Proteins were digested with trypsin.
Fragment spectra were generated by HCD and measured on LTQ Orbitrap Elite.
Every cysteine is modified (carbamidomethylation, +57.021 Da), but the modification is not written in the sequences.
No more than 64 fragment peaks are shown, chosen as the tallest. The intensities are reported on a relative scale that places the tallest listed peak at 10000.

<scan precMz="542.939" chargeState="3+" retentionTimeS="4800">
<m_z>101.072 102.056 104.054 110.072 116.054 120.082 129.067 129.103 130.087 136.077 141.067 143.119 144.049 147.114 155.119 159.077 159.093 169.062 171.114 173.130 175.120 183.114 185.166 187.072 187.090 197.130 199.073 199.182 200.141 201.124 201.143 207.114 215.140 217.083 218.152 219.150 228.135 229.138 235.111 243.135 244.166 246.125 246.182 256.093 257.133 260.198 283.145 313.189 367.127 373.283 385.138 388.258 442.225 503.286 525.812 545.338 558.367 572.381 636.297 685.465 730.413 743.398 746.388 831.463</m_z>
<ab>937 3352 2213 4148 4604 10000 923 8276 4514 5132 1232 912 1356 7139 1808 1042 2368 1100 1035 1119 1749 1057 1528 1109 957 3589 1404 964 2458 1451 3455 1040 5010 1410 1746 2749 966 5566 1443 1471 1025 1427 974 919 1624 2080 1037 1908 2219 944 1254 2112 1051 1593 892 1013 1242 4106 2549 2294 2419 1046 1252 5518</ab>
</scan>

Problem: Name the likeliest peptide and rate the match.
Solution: ELLSWDHDFHTVK
Reliability: firm, 99%

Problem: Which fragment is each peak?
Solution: a1 = 102.06 | immonium H = 110.07 | immonium F = 120.08 | y1-H2O = 129.10 | y1-NH3 = 130.09 | y1 = 147.11 | immonium W = 159.09 | a2 = 215.14 | b2 = 243.14 | y2 = 246.18 | y7++ = 442.23 | y10++ = 636.30 | y6 = 746.39